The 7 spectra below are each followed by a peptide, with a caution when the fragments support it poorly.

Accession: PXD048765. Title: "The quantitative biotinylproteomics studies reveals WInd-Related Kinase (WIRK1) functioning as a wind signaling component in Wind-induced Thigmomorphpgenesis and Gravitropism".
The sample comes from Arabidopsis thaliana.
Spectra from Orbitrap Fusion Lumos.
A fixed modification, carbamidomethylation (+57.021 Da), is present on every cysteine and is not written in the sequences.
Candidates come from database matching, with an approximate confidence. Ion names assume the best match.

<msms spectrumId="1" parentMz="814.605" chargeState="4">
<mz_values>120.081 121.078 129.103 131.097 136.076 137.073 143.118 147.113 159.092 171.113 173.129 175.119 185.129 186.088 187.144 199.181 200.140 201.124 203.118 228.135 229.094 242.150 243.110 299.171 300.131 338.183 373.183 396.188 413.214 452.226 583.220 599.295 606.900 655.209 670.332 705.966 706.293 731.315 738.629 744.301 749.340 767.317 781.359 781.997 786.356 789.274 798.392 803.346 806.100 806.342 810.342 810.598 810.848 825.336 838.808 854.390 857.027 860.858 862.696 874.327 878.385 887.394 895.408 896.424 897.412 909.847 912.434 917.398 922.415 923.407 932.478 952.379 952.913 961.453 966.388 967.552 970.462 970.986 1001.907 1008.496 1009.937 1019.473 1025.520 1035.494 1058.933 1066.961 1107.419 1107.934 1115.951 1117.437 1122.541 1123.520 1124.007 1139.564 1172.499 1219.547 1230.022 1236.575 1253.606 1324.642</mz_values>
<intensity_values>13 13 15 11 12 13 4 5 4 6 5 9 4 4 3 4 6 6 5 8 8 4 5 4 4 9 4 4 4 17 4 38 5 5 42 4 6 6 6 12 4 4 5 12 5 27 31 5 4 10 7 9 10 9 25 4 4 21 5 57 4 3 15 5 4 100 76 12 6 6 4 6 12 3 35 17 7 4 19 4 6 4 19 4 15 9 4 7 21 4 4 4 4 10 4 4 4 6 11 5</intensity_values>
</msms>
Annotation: 175.12: y1 +R, 338.18: y2 +Y, 452.23: y3 +N, 599.30: y4 +F, 670.33: y5 +A, 798.39: y6 +Q, 912.43: y7 +N, 1025.52: y8 +L, 1139.56: y9 +N, 1253.61: y10 +N, 1324.64: y11 +A, 1236.58: y21(2+), 373.18: b3 +TRD, 655.21: b5 +S[Phospho]D, 789.27: b12(2+), 838.81: b13(2+) +V, 874.33: b14(2+) +A, 583.22: b14(3+), 909.85: b15(2+) +A, 606.90: b15(3+), 966.39: b16(2+) +L, 1001.91: b17(2+) +A, 1058.93: b18(2+) +N, 706.29: b18(3+), 1115.95: b19(2+) +N, 744.30: b19(3+), 1172.50: b20(2+) +L, 782.00: b20(3+), 862.70: b22(3+) +NQ, 781.36: y6-17, 895.41: y7-17, 1008.50: y8-17, 1122.54: y9-17, 970.46: y17-17(2+), 825.34: b14-98(2+), 860.86: b15-98(2+), 917.40: b16-98(2+), 952.91: b17-98(2+), 1009.94: b18-98(2+), 1066.96: b19-98(2+), 810.34: parent-17(4+), 143.12: internal VA-28, 171.11: internal VA, 185.13: internal AL, 186.09: internal AN, 200.14: internal NL-28, 228.14: internal NL, 229.09: internal NN, 242.15: internal VAA, 243.11: internal NQ, 299.17: internal LAN, 300.13: internal ANN, 413.21: internal LANN, 120.08: immonium F, 136.08: immonium Y, 810.60: parent-17(4+)+i, 810.85: parent-17(4+)+2i, 896.42: y7-17+i
Peptide candidates:
#1 TRDS[Phospho]DEEDRDYDVAALANNLNQAFNYR, fairly high, 95%
Elemental formula: C132H200N41O54P | Measured neutral mass: 3254.391 Da

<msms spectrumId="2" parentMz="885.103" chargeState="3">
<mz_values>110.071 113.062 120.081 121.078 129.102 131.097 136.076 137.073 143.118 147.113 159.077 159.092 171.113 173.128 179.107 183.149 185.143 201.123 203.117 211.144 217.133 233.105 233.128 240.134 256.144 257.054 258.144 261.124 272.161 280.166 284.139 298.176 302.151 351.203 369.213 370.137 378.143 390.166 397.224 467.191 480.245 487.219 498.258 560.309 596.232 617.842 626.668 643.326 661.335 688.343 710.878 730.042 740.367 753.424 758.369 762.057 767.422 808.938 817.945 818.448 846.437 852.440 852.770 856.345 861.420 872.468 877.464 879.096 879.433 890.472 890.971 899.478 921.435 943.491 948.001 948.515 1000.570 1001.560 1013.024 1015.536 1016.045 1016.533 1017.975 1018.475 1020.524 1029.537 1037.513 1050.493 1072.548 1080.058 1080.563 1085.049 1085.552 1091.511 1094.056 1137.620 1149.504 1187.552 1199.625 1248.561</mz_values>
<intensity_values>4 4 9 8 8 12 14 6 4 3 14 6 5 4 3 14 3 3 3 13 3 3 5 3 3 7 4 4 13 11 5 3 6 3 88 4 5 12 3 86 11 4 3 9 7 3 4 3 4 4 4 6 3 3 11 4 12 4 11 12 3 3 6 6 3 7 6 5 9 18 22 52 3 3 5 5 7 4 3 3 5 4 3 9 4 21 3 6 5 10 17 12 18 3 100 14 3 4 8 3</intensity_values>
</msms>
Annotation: 257.05: y2 +S[Phospho]A, 370.14: y3 +I, 467.19: y4 +P, 596.23: y5 +E, 856.35: y7 +PY, 688.34: b6, 872.47: b8 +AL, 1000.57: b9 +K, 1137.62: b10 +H, 617.84: b11(2+) +P, 710.88: b12(2+) +W, 767.42: b13(2+) +L, 817.95: b14(2+) +T, 899.48: b15(2+) +Y, 948.00: b16(2+) +P, 1029.54: b17(2+) +Y, 1094.06: b18(2+) +E, 159.08: y2-98, 272.16: y3-98, 369.21: y4-98, 498.26: y5-98, 758.37: y7-98, 921.44: y8-98, 1072.55: y18-98(2+), 560.31: b10-18(2+), 808.94: b14-18(2+), 890.47: b15-18(2+), 890.97: b15-17(2+), 1020.52: b17-18(2+), 1085.05: b18-18(2+), 1085.55: b18-17(2+), 852.44: parent-98(3+), 879.10: parent-18(3+), 879.43: parent-17(3+), 183.15: internal PI-28, 211.14: internal PI, 233.13: internal YP-28, 256.14: internal PW-28, 261.12: internal YP, 284.14: internal PW, 378.14: internal PIS[Phospho], 390.17: internal PYE, 397.22: internal PWL, 487.22: internal PYEP, 661.34: internal PWLTY, 110.07: immonium H, 120.08: immonium F, 136.08: immonium Y, 159.09: immonium W, 818.45: b14(2+)+i, 852.77: parent-98(3+)+i, 948.52: b16(2+)+i, 1001.56: b9+i
Peptide candidates:
#1 RPSAFEALKHPWLTYPYEPIS[Phospho]A, high, 99%
Elemental formula: C123H178N29O35P | Measured neutral mass: 2652.287 Da

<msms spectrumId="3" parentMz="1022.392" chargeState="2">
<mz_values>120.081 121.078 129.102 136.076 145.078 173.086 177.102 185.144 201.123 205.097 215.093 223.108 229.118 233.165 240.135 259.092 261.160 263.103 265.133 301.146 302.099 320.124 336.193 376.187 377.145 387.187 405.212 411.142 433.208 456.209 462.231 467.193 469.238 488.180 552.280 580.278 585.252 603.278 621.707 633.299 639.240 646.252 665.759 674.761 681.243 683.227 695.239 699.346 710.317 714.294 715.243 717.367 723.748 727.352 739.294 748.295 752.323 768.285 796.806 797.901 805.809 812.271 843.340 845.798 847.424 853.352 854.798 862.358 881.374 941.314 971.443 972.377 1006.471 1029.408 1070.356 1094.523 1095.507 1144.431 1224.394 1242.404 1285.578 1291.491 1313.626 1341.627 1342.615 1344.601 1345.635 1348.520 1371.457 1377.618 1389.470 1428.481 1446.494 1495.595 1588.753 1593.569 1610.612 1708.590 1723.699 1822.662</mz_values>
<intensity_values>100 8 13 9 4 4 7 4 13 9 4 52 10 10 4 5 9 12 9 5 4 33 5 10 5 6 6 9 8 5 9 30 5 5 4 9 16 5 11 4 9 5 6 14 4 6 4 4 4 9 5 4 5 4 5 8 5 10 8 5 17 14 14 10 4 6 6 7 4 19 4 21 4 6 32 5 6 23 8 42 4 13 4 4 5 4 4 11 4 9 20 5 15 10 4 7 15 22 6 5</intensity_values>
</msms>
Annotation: 223.11: y2 +FG, 336.19: y3 +L, 387.19: b3 +KEE, 683.23: b5 +S[Phospho]E, 812.27: b6 +E, 941.31: b7 +E, 1070.36: b8 +E, 1242.40: b10 +GD, 621.71: b10(2+), 1389.47: b11 +F, 695.24: b11(2+), 1446.49: b12 +G, 723.75: b12(2+), 1593.57: b13 +F, 1708.59: b14 +D, 854.80: b14(2+), 205.10: y2-18, 433.21: y4-18, 580.28: y5-18, 240.14: b2-18, 456.21: b4-98, 585.25: b5-98, 714.29: b6-98, 843.34: b7-98, 972.38: b8-98, 1029.41: b9-98, 1144.43: b10-98, 1224.39: b10-18, 1291.49: b11-98, 1371.46: b11-18, 646.25: b11-98(2+), 1348.52: b12-98, 1428.48: b12-18, 674.76: b12-98(2+), 715.24: b12-17(2+), 1495.60: b13-98, 748.30: b13-98(2+), 1610.61: b14-98, 805.81: b14-98(2+), 845.80: b14-18(2+), 1723.70: b15-98, 862.36: b15-98(2+), 201.12: internal DL-28, 229.12: internal DL, 233.17: internal LF-28, 259.09: internal EE, 261.16: internal LF, 263.10: internal DF, 302.10: internal EGD, 320.12: internal GDF, 376.19: internal FDL, 377.15: internal GDFG, 467.19: internal DFGF, 120.08: immonium F
Peptide candidates:
#1 KEES[Phospho]EEEEGDFGFDLFG, high, 99%
Elemental formula: C86H119N18O38P | Measured neutral mass: 2042.769 Da

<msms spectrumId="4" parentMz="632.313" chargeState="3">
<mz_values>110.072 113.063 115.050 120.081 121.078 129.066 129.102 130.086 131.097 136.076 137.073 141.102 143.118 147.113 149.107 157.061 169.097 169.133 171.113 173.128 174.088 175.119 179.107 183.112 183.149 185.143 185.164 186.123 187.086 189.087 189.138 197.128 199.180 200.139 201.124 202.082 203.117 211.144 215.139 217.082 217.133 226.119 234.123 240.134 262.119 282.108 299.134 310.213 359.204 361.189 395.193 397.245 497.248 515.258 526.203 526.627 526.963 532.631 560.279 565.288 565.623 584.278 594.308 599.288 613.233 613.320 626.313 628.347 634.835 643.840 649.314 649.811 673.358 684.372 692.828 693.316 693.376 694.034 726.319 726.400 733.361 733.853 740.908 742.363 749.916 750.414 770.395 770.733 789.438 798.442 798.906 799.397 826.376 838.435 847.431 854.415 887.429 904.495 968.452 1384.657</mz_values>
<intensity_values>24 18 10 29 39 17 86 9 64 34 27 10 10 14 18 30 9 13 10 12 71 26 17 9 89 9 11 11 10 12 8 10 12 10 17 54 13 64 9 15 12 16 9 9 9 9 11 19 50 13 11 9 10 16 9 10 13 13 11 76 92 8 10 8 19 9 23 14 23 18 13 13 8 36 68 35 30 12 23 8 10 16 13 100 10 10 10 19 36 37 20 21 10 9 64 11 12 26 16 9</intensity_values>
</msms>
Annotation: 175.12: y1 +R, 359.20: y3 +PS, 526.20: y4 +S[Phospho], 613.23: y5 +S, 726.32: y6 +L, 854.42: y7 +K, 968.45: y8 +N, 649.31: y11(2+) +SEI, 1384.66: y12 +S, 692.83: y12(2+), 742.36: y13(2+) +V, 798.91: y14(2+) +I, 847.43: y15(2+) +P, 565.29: y15(3+), 594.31: y16(3+) +S, 202.08: b2 +NS, 299.13: b3 +P, 515.26: y5-98, 628.35: y6-98, 643.84: y12-98(2+), 693.38: y13-98(2+), 733.36: y13-18(2+), 733.85: y13-17(2+), 749.92: y14-98(2+), 798.44: y15-98(2+), 282.11: b3-17, 395.19: b4-17, 174.09: a2, 626.31: parent-18(3+), 310.21: internal PIV, 397.25: internal SPIV, 613.32: internal PIVSSE, 565.62: y15(3+)+i, 649.81: y11(2+)+i, 750.41: y14-98(2+)+i, 799.40: y14(2+)+i
Peptide candidates:
#1 NSPIVSSEINKLSS[Phospho]PSR, fairly high, 95%
Elemental formula: C76H132N23O31P | Taxon: Arabidopsis thaliana | Measured neutral mass: 1893.917 Da

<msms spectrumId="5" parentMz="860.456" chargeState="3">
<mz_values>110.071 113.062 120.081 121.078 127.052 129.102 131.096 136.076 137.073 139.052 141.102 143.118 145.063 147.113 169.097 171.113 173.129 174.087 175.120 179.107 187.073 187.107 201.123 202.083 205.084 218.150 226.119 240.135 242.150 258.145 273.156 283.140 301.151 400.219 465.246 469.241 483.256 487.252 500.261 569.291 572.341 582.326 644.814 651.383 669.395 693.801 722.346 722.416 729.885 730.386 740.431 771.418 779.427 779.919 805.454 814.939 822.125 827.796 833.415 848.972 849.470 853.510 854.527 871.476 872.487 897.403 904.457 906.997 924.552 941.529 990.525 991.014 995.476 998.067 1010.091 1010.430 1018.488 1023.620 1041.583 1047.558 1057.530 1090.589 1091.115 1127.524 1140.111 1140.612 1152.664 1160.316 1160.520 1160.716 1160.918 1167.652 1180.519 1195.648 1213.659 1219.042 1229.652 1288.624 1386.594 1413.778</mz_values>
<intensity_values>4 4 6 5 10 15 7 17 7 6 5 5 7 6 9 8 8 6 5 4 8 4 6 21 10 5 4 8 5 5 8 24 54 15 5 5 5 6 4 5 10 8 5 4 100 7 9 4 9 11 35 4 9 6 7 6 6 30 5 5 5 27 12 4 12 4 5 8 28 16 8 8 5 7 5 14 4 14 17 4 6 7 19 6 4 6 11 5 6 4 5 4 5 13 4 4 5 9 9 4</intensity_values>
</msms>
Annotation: 147.11: y1 +K, 218.15: y2 +A, 572.34: y6, 669.40: y7 +P, 740.43: y8 +A, 853.51: y9 +L, 924.55: y10 +A, 1023.62: y11 +V, 1152.66: y12 +E, 722.42: y14(2+) +YK, 1140.11: y22(2+), 202.08: b2 +NS, 301.15: b3 +V, 400.22: b4 +V, 487.25: b5 +S, 872.49: b9, 129.10: y1-18, 201.12: y2-17, 651.38: y7-18, 805.45: y16-98(2+), 848.97: y17-98(2+), 941.53: y19-98(2+), 998.07: y20-98(2+), 1041.58: y21-98(2+), 1091.12: y22-98(2+), 283.14: b3-18, 469.24: b5-18, 582.33: b6-18, 729.89: b14-98(2+), 814.94: b16-98(2+), 871.48: b17-98(2+), 907.00: b18-98(2+), 174.09: a2, 273.16: a3, 827.80: parent-98(3+), 127.05: internal GS-18, 141.10: internal AP-28, 143.12: internal LG-28, 145.06: internal GS, 169.10: internal AP, 171.11: internal LG, 187.11: internal SV, 240.14: internal KE-18, 258.15: internal KE, 136.08: immonium Y, 730.39: b14-98(2+)+i, 849.47: y17-98(2+)+i, 854.53: y9+i, 1140.61: y22(2+)+i
Peptide candidates:
#1 NSVVSLGKSPS[Phospho]YKEVALAPPGSIAK, fairly high, 90%
#2 NSVVSLGKS[Phospho]PSYKEVALAPPGSIAK, very low, 10%
Elemental formula: C112H188N29O38P | Taxon: Arabidopsis thaliana | Measured neutral mass: 2578.346 Da

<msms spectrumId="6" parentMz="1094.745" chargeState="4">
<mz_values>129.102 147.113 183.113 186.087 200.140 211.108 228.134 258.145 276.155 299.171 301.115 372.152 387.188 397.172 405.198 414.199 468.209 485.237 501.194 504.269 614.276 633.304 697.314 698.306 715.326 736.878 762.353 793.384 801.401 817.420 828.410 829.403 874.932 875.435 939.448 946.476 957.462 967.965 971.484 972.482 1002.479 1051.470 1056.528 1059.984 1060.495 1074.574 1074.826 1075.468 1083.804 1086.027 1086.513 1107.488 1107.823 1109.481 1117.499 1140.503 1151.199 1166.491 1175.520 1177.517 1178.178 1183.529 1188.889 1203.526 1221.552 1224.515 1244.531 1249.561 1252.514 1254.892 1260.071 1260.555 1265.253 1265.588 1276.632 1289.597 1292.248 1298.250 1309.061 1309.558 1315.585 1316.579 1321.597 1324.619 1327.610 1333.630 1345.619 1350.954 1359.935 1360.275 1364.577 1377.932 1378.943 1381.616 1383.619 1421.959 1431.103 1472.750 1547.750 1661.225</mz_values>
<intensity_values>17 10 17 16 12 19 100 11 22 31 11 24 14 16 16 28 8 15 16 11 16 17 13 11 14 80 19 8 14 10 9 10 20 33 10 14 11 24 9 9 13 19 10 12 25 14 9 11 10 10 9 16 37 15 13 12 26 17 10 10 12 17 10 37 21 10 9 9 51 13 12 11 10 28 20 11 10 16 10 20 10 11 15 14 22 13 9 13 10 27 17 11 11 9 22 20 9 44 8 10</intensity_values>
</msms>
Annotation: 147.11: y1 +K, 276.16: y2 +E, 405.20: y3 +E, 504.27: y4 +V, 633.30: y5 +E, 762.35: y6 +E, 875.44: y7 +I, 946.48: y8 +A, 1074.57: y9 +K, 1276.63: y11 +SD, 1472.75: y13 +PV, 736.88: y13(2+), 801.40: y14(2+) +E, 874.93: y15(2+) +F, 939.45: y16(2+) +E, 967.97: y17(2+) +G, 1051.47: y18(2+) +S[Phospho], 1166.49: y20(2+) +DD, 1252.51: y22(2+) +GD, 1309.06: y23(2+) +I, 1083.80: y28(3+), 1107.49: y29(3+) +A, 1140.50: y30(3+) +V, 1183.53: y31(3+) +E, 1254.89: y33(3+) +TL, 1321.60: y35(3+) +AE, 1359.94: y36(3+) +D, 1383.62: y37(3+) +A, 228.13: b2 +IN, 299.17: b3 +A, 414.20: b4 +D, 485.24: b5 +A, 614.28: b6 +E, 715.33: b7 +T, 828.41: b8 +L, 957.46: b9 +E, 1056.53: b10 +V, 129.10: y1-18, 258.15: y2-18, 387.19: y3-18, 1002.48: y18-98(2+), 1059.98: y19-98(2+), 1117.50: y20-98(2+), 1203.53: y22-98(2+), 1260.07: y23-98(2+), 1364.58: y24-17(2+), 1381.62: y25-98(2+), 211.11: b2-17, 397.17: b4-17, 468.21: b5-17, 697.31: b7-18, 698.31: b7-17, 200.14: a2, 186.09: internal NA, 301.12: internal NAD, 372.15: internal NADA, 1060.50: y19-98(2+)+i, 1107.82: y29(3+)+i, 1260.56: y23-98(2+)+i, 1309.56: y23(2+)+i, 1360.28: y36(3+)+i
Peptide candidates:
#1 INADAETLEVANKFDQIGDDDS[Phospho]GEFEPVSDKAIEEVEEK, high, 99%
Elemental formula: C183H284N45O77P | Taxon: Arabidopsis thaliana | Measured neutral mass: 4374.951 Da

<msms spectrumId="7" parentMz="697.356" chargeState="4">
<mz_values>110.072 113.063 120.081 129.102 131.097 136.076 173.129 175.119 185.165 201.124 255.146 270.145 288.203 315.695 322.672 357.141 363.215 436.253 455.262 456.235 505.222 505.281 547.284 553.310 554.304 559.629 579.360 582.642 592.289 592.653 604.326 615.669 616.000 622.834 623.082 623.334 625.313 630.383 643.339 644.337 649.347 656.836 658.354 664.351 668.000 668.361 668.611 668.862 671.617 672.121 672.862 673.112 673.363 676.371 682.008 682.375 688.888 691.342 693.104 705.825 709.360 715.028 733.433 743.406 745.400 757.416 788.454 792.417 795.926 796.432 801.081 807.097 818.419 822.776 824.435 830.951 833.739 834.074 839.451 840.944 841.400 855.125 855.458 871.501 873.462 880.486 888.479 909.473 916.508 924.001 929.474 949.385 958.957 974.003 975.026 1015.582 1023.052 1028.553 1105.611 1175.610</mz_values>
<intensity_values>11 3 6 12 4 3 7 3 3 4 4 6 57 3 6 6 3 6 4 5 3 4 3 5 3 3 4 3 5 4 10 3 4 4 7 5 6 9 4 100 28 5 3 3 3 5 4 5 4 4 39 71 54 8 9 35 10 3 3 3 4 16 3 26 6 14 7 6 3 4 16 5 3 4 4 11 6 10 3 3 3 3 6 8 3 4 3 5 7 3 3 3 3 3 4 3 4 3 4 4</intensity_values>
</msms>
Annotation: 175.12: y1 +R, 288.20: y2 +L, 547.28: y5 +SGD, 644.34: y6 +P, 322.67: y6(2+), 743.41: y7 +V, 871.50: y8 +K, 436.25: y8(2+), 1105.61: y10 +PH, 553.31: y10(2+), 688.89: y13(2+) +SAL, 757.42: y14(2+) +H, 505.28: y14(3+), 830.95: y15(2+) +F, 554.30: y15(3+), 880.49: y16(2+) +V, 924.00: y17(2+) +S, 745.40: y22(3+), 807.10: y24(3+) +GK, 201.12: b2 +SL, 705.83: b14(2+), 841.40: b17(2+) +SAL, 682.01: b20(3+) +PHK, 715.03: b21(3+) +V, 833.74: b25(3+), 270.15: b3-98, 455.26: b5-98, 929.47: b11-98, 505.22: b11-18(2+), 1175.61: b13-98, 656.84: b14-98(2+), 792.42: b17-98(2+), 840.94: b18-98(2+), 909.47: b19-98(2+), 1023.05: b21-98(2+), 173.13: a2, 672.86: parent-98(4+), 693.10: parent-17(4+), 357.14: internal PSGD, 363.22: internal PHK, 110.07: immonium H, 120.08: immonium F, 673.11: parent-98(4+)+i, 673.36: parent-98(4+)+2i, 834.07: b25(3+)+i
Peptide candidates:
#1 SLS[Phospho]GKGSAATSVFHSALPHKVPSGDLR, low, 40%
#2 S[Phospho]LSGKGSAATSVFHSALPHKVPSGDLR, very low, 25%
#3 SLSGKGS[Phospho]AATSVFHSALPHKVPSGDLR, very low, 20%
#4 SLSGKGSAAT[Phospho]SVFHSALPHKVPSGDLR, very low, 10%
Measured neutral mass: 2785.395 Da